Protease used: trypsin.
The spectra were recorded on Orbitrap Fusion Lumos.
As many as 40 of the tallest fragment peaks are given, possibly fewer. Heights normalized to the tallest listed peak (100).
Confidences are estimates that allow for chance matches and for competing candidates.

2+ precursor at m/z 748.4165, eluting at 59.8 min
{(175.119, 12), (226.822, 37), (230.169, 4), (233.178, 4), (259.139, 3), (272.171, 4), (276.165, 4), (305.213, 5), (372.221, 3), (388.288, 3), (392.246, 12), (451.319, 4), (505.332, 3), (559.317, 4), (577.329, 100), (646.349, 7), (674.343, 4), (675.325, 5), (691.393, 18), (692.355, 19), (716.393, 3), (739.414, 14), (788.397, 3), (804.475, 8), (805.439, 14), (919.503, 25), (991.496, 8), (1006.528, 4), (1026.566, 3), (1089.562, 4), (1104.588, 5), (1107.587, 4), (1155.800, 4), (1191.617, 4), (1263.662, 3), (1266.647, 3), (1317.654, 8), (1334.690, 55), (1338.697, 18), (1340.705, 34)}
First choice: (tmtpro)-SLGELN(deam)STLTR (very strong, 99%)
Explained intensity: 58%
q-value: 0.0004
From protein: Putative methyl accepting chemotaxis protein (Bd1340, Q6MNB9)
Neutral mass: 1494.818 Da
Residues the ladder does not order: G3-E4
Annotated peaks: y1 at 175.119, y2 at 276.165, y5 at 577.329, y6 at 692.355, y7 at 805.439, y9 at 991.496, y10 at 1104.588, b1 at 392.246, b2 at 505.332, b4 at 691.393, b5 at 804.475, b6 at 919.503, b7 at 1006.528, b8 at 1107.587, y2-NH3 at 259.139, y3-NH3 at 372.221, y5-H2O at 559.317, y6-H2O at 674.343, y6-NH3 at 675.325, b8-H2O at 1089.562, precursor-H2O 2+ at 739.414, cleaved tag at 305.213